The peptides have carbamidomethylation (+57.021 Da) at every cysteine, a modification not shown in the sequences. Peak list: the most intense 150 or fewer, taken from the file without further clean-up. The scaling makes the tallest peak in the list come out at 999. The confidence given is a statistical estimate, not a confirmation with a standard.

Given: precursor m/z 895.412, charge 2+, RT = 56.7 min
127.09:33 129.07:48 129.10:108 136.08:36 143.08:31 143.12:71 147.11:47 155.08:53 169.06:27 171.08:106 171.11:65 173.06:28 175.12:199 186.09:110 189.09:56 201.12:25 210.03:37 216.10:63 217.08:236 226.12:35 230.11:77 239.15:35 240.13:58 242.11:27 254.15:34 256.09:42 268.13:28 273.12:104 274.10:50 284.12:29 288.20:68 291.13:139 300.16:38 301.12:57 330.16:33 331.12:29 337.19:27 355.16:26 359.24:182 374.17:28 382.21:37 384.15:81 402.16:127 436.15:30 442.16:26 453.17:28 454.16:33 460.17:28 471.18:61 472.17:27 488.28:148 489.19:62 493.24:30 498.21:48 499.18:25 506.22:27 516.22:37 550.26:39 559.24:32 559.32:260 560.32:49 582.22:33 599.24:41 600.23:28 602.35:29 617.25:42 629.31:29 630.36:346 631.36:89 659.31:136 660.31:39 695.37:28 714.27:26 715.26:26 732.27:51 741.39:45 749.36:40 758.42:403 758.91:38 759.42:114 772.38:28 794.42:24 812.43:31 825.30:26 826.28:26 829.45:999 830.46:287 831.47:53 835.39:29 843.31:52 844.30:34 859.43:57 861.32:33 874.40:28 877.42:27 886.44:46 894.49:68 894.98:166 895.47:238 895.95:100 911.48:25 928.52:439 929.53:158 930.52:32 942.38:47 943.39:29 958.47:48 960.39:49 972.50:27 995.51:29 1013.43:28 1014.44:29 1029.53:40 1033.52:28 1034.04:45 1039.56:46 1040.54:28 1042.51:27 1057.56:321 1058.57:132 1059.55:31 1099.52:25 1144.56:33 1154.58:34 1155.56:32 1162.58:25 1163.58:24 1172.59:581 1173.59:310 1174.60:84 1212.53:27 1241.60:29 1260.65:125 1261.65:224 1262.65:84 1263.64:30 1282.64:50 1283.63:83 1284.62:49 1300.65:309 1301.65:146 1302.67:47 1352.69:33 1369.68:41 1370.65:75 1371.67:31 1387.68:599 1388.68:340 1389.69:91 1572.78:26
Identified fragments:
y1 +R	175.12
y2 +L	288.20
y3 +A	359.24
y4 +E	488.28
y5 +A	559.32
y6 +A	630.36
y7 +Q	758.42
y8 +A	829.45
y9 +V	928.52
y10 +E	1057.56
y11 +D	1172.59
y12 +Q	1300.65
y13 +S	1387.68
b2 +TD	217.08
b3 +G	274.10
b4 +Q	402.16
b5 +S	489.19
b6 +Q	617.25
b7 +D	732.27
b8 +E	861.32
b9 +V	960.39
y7-NH3	741.39
y8-NH3	812.43
y10-H2O	1039.56
y10-NH3	1040.54
y11-H2O	1154.58
y11-NH3	1155.56
y12-H2O	1282.64
y12-NH3	1283.63
y13-H2O	1369.68
y13-NH3	1370.65
y14-H2O 2+	749.36
y16-H2O 2+	835.39
b3-H2O	256.09
b4-H2O	384.15
b5-H2O	471.18
b5-NH3	472.17
b6-H2O	599.24
b6-NH3	600.23
b7-H2O	714.27
b8-H2O	843.31
b9-H2O	942.38
a2	189.09
a4	374.17
int(AA)	143.08
int(VA-CO)	143.12
int(VA)	171.11
int(DG)	173.06
int(GQ)	186.09
int(QS)	216.10
int(GQS)	273.12
int(EVA)	300.16
int(DGQ)	301.12
int(SQD)	331.12
int(SQDE)	460.17
y5 iso1	560.32
y6 iso1	631.36
y7 iso1	759.42
y8 iso1	830.46
y9 iso1	929.53
y10 iso1	1058.57
y11 iso1	1173.59
y11 iso2	1174.60
y12-NH3 iso1	1284.62
y12 iso1	1301.65
y13 iso1	1388.68
y13 iso2	1389.69
Interpretation: TDGQSQDEVAQAAEALR as its M+1 isotope
Conf.: 90%
Modifications: none | Calculated mass: 1787.8286 Da | Taxon: Homo sapiens | Measured neutral mass: 1788.809 Da (M+1 peak)

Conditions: Sample source (organism): Homo sapiens. Sample details: material: lung tissue; clinical group: adjacent non-malignant lung tissue; method: nanoLC-MS/MS, Q Exactive Plus, data-dependent, label-free. MS/MS fragmentation: HCD.